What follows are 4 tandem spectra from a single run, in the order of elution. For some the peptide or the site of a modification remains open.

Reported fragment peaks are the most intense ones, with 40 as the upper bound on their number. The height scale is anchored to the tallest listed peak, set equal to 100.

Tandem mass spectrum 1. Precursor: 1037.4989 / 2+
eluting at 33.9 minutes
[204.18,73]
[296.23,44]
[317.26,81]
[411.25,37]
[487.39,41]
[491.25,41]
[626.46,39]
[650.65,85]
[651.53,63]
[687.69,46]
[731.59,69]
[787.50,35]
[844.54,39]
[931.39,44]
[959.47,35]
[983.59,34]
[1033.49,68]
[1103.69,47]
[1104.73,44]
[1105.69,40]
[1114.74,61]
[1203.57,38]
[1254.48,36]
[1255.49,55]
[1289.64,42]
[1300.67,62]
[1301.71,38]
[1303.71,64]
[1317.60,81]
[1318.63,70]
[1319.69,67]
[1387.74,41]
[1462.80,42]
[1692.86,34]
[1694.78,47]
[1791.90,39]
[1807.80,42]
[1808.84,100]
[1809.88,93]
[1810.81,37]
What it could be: {"FGMFEPIHGSAPDIANQNK picked at isotope +1": 0.45, "LDDVKEGSDNAGAGLEELNK": 0.05, "anything else": 0.50}
Assigned peaks under the best match:
y12++: 626.46
y6: 687.69
y14++: 731.59
b8: 959.47
b10: 1103.69
y11: 1114.74

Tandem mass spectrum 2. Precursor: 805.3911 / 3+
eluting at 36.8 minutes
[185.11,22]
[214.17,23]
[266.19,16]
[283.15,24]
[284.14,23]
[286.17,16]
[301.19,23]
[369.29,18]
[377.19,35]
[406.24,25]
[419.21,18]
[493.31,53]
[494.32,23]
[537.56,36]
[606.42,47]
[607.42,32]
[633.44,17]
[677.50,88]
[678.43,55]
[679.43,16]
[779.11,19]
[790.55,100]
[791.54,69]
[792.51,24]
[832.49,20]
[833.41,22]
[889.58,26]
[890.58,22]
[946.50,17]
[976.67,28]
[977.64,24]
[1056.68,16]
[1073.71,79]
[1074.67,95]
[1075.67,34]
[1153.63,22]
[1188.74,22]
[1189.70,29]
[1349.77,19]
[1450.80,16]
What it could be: unassigned

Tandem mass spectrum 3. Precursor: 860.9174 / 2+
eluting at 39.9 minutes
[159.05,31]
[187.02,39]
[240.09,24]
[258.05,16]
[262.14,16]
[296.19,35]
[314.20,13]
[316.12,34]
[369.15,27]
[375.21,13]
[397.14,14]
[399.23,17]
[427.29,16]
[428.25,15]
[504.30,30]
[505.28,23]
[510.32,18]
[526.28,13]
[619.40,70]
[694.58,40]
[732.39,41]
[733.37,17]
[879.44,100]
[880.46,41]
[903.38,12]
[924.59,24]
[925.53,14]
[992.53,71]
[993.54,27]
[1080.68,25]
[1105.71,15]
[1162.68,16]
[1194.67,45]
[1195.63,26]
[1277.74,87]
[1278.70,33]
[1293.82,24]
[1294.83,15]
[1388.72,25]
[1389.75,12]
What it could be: {"DAEQN(+0.98)GIIFIDEIDK": 0.98}
Assigned peaks:
a2: 159.05
b2: 187.02
y2: 262.14
b3: 316.12
y3: 375.21
b4-NH3: 427.29
y4: 504.30
y5: 619.40
y6: 732.39
y6 M+1: 733.37
y7: 879.44
y7 M+1: 880.46
y8: 992.53
y8 M+1: 993.54
y9: 1105.71
y10: 1162.68
y11: 1277.74
y11 M+1: 1278.70
y12-NH3: 1388.72
y12-NH3 M+1: 1389.75

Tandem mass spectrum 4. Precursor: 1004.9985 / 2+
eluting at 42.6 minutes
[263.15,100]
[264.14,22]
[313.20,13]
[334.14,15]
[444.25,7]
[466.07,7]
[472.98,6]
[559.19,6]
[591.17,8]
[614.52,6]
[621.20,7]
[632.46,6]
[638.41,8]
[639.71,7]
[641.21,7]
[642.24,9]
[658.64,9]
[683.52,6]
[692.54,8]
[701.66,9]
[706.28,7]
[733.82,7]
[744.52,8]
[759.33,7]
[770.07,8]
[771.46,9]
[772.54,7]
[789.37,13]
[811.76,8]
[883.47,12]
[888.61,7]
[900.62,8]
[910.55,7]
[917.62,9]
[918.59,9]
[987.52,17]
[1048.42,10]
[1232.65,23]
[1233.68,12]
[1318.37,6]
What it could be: {"ALIGTDAFQEADITGATAPF": 0.90}
Assigned peaks:
y2: 263.15
y3: 334.14
a7: 614.52
b7: 642.24
y8-H2O: 759.33
b8-H2O: 771.46
b8: 789.37
b9-NH3: 900.62
b9: 917.62
b12: 1232.65
b12 M+1: 1233.68

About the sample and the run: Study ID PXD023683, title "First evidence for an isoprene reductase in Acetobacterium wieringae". An anaerobic enrichment culture dominated by Acetobacterium wieringae (with a minor Comamonas sp.) was grown on H2/bicarbonate with or without isoprene to find proteins involved in isoprene reduction to methylbutene. Label-free comparative metaproteomics of replicate cultures from both conditions was combined with metagenome-assembled genomes. Sample details: organism: enrichment culture (Acetobacterium wieringae and Comamonas sp.); material: cells; medium: H2/bicarbonate minimal medium; treatment: no isoprene; time: 10 days. Digestion enzyme: trypsin. Acquisition: HCD on Orbitrap Fusion Lumos. Low-resolution MS/MS; allow 0.5 m/z on fragment masses.